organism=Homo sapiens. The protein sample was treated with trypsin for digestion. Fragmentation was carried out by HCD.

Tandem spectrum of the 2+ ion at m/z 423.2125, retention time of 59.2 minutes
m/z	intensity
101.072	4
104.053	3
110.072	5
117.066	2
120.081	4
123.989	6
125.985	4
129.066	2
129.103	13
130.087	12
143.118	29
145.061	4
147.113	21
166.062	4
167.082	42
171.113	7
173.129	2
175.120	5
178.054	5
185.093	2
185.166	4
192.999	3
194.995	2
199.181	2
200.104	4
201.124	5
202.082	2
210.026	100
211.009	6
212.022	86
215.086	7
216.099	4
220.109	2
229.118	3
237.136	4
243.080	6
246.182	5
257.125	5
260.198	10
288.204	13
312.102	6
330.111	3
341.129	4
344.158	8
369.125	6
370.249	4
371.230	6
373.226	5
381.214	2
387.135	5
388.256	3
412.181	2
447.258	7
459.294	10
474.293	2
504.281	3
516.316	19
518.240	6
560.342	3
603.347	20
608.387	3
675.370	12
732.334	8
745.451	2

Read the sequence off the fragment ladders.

Since the precursor at m/z 423.2125 has charge 2+, its neutral mass is 844.410 Da.

y series from the C-terminal end, starting value H2O + H+ (19.018):
y1 147.113: +128.095 = K
y2 260.198: +113.085 = L/I
y3 388.256: +128.058 = Q
y4 459.294: +71.038 = A
y5 516.316: +57.022 = G
y6 603.347: +87.031 = S
Remaining mass between the last y ion and MH+: 242.07 = a gap of unknown composition

For the b series, read from the N-terminus and start from a proton (1.007):
b ion 243.080: +242.073 = a gap of unknown composition
b ion 330.111: +87.031 = S
b ion 387.135: +57.024 = G

Together the steps give <242.073>SGAQLK, with each open stretch written as its mass. Any L could be I.

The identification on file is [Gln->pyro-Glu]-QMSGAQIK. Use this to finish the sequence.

242.073 = [Gln->pyro-Glu]-QM (calculated 242.073)
The whole peptide comes to 844.411 Da, against 844.410 measured.

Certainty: secure
Assignments: 147.113 y1, 260.198 y2, 388.256 y3, 459.294 y4, 516.316 y5, 603.347 y6, 243.080 b2, 330.111 b3, 387.135 b4, 129.103 y1-H2O, 130.087 y1-NH3, 370.249 y3-H2O, 371.230 y3-NH3, 312.102 b3-H2O, 369.125 b4-H2O, 215.086 a2, 216.099 int. SGA, 257.125 int. GAQ, 344.158 int. SGAQ, 101.072 immonium Q, 104.053 immonium M